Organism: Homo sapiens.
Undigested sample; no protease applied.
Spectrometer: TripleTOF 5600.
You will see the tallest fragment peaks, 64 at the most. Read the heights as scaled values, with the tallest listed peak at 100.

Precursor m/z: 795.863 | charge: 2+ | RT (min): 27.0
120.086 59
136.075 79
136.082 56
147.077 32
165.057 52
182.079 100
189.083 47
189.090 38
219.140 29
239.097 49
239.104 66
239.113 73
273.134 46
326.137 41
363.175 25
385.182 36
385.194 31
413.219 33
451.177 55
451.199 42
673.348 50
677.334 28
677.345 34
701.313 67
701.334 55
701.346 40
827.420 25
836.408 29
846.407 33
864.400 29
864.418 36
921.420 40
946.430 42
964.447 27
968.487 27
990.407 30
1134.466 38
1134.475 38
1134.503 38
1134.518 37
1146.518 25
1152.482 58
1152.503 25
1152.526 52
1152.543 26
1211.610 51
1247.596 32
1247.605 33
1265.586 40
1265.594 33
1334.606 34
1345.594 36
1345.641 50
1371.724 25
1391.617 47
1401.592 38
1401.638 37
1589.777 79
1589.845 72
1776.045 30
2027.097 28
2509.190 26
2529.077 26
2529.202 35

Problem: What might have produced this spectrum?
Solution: {"TSFDIHYGSGSLSGY": "confident"}

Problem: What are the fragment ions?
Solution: 182.08 y1+, 239.10 y2+, 326.14 y3+, 189.09 b2+, 451.18 b4+, 701.33 b6+, 864.40 b7+, 921.42 b8+, 1152.50 b11+, 1265.59 b12+, 1134.48 b11-H2O+, 1247.60 b12-H2O+, 1334.61 b13-H2O+, 1391.62 b14-H2O+, 136.08 immonium Y

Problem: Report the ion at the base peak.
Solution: That peak, m/z 182.079, is y1+: the last residue (Y), charge 1+.

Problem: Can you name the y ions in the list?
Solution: y1, y2 and y3.

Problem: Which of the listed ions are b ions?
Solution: b2, b4, b6, b7, b8, b11 and b12.